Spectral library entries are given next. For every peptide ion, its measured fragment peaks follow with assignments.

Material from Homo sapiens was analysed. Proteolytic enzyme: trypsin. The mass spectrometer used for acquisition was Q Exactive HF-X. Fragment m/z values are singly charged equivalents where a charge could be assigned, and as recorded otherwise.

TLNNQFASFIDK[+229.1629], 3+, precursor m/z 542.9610
101.071:43 immonium Q
102.055:33
103.054:42
110.071:176
120.081:999 immonium F
159.092:143
173.150:35
175.157:44
183.113:25
184.072:25
186.153:24
187.144:264 a2
188.160:51
201.124:25
207.113:114
212.067:23
213.459:24
213.471:29
215.139:70 b2
228.135:21
229.093:68
229.155:62
229.167:23
230.170:926 cleaved tag
233.165:70
235.108:33
243.109:58
246.120:32
248.181:162
284.176:23
287.151:23
288.134:39
301.244:160
313.244:30
315.259:58
323.099:28
329.239:300
340.125:45
343.254:116
357.152:110 internal-NNQ
375.273:24
376.276:978 y1
386.260:22
390.177:31 internal-NQF
400.313:33
415.286:26
416.268:25
428.307:219
443.225:34 b4
445.261:56
445.334:55
456.339:152
460.251:39
471.350:158
473.766:112
489.360:212
491.303:986 y2
504.221:29 internal-NNQF
515.376:48
537.231:29
554.256:45 b5-17
559.434:34
571.284:97 b5
604.388:316 y3
616.403:23
631.474:23
644.399:28
675.441:69
687.403:22
702.455:143
726.435:22
751.456:60 y4
774.448:26
790.401:26
791.413:53
803.503:21
816.446:34
831.497:39
838.489:53 y5
875.544:26
947.528:369
1060.614:138
1064.615:44
1179.687:34
1221.740:158
1289.783:25
1318.774:30
1337.772:23
1346.756:92
1447.801:22
1465.811:61
1465.833:25
1476.800:55
1653.880:38
1811.005:90
1836.992:45
1854.014:314
1939.106:44
1994.118:74
2011.136:511
Assignment confidence: 99%

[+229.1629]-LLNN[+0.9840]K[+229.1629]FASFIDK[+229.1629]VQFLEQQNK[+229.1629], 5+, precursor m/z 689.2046
101.071:93 immonium Q
102.055:39 immonium E
110.071:44
120.081:375 immonium F
136.076:25
159.092:43
175.119:18
175.156:30
212.103:24
215.139:26 internal-LE-28
226.082:17
228.134:26 internal-LN
230.170:470 cleaved tag
233.165:62 internal-FI-28
240.098:99 internal-EQ-18
243.134:34 internal-LE
244.093:20
248.180:72
257.123:26 internal-QQ
258.108:22 internal-EQ
261.160:34 internal-FI
288.134:19
313.243:52
315.259:24 a1
330.270:70
343.254:77 b1
376.275:371 y1
447.312:20
456.336:48 b2
473.292:112 y2-17
473.329:24
490.318:473 y2
501.286:31
570.381:34 b3
572.361:28 internal-DK[+229.1629]V
585.393:23 internal-K[+229.1629]VQ
586.373:42 internal-IDK[+229.1629]
588.389:41
600.366:70 y3-18
601.350:120 y3-17
618.377:226 y3
685.407:235 b4
700.419:53 internal-LNN[+0.9840]K[+229.1629]
711.398:34
712.380:23
728.425:73 y4-18
729.409:104 y4-17
746.435:64 y4
824.471:30
831.550:17
840.439:54
858.453:37 y5-17
875.476:50 y5
942.556:21
1038.580:17
1042.665:261 b5
1065.660:19
1161.739:29 a6
1189.733:140 b6
1232.773:18 a7
1260.771:127 b7
1319.812:26 a8
1329.792:173 b8-18
1347.803:215 b8
1378.821:23
1395.838:30
1466.875:81 a9
1476.858:43
1494.871:231 b9
1594.971:18
1622.968:81
1722.983:167 b11
1742.038:33
1770.038:45
1923.122:30
2012.160:27
2022.189:42
2052.245:34 a12
2080.240:538 b12
2150.242:69
2151.314:172 a13
2179.309:461 b13
2196.335:18
2263.378:30
2269.315:30
2279.373:193 a14
2290.354:39 b14-17
2297.313:37
2307.368:999 b14
2410.431:80
2411.402:18
2426.440:291 a15
2454.436:497 b15
2539.436:28
2539.527:68 a16
2567.521:177 b16
2668.568:44 a17
2696.564:205 b17
2713.587:25
2825.624:21
Assignment confidence: 95%

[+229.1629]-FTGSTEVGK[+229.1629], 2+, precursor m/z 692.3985
101.071:12
102.055:16 immonium E
110.071:49
115.087:13
120.081:12 immonium F
136.076:39
158.092:11
158.130:13
158.136:15
159.133:13
173.150:11
175.119:45
175.156:44
181.097:10
186.153:14
188.160:70
229.167:14
230.170:707 cleaved tag
248.181:143
273.213:19
276.169:14
289.207:18
301.207:11
313.244:15
317.202:28
329.239:15
330.270:11
349.244:75 a1
360.244:11
376.276:156 y1
377.239:130 b1
388.239:44
428.233:12
430.250:16
432.220:24
433.297:135 y2
450.292:17 a2
463.308:39
477.323:12
478.286:51 b2
523.308:15
524.842:10
532.366:72 y3
535.309:25 b3
551.303:36
564.355:14
594.345:21 a4
615.374:12
622.340:39 b4
651.366:15
661.408:31 y4
663.442:13
670.887:13
674.404:60
675.388:69
679.362:36
695.392:11 a5
723.387:29 b5
762.458:28 y5
780.409:17
808.404:40
820.565:22
824.437:28 a6
849.492:19 y6
851.433:11
852.432:110 b6
888.590:29
906.510:62 y7
933.650:80
951.498:53 b7
1007.559:73 y8
1008.509:16
1026.530:18
1077.504:26
1154.629:49
1182.630:16
1202.752:16
1208.646:42
1226.662:430
1319.716:21
1351.211:10
1365.780:50
1383.791:999 parent
1781.984:11
1801.916:14
1837.004:22
1853.027:135
1857.039:28
Assignment confidence: 99%